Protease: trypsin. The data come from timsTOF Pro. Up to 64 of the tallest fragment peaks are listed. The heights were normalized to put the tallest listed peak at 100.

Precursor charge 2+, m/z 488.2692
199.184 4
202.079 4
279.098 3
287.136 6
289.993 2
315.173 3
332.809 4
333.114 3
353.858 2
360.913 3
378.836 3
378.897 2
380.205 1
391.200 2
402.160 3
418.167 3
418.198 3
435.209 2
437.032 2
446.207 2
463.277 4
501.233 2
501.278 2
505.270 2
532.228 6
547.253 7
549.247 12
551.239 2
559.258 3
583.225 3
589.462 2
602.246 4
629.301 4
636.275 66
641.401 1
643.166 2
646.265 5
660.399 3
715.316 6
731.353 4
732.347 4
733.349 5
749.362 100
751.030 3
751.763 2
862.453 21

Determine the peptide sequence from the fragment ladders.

The precursor appears at m/z 488.2692 with charge 2+; its neutral mass is 974.524 Da.

Beginning at water plus a proton (19.018), read the y ions from the C-terminus:
y(n) 435.209: +416.191 = a gap that this step does not resolve
y(n) 549.247: +114.038 = N
y(n) 636.275: +87.028 = S
y(n) 749.362: +113.087 = L/I
y(n) 862.453: +113.091 = L/I
The whole peptide (MH+) lies 113.08 above the last y ion, matching L/I

Partial sequence: LLLSN{416.191}. Mass does not tell L from I, so L stands for either.

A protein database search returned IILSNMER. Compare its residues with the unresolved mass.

Gap 416.191 -> MER (416.184)
Whole peptide: calculated 974.522 Da, measured 974.524.

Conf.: 99%
Peaks accounted for:
435.209: y_3
549.247: y_4
636.275: y_5
749.362: y_6
862.453: y_7
287.136: y_2-NH3
532.228: y_4-NH3
731.353: y_6-H2O
732.347: y_6-NH3
446.207: LSNM internal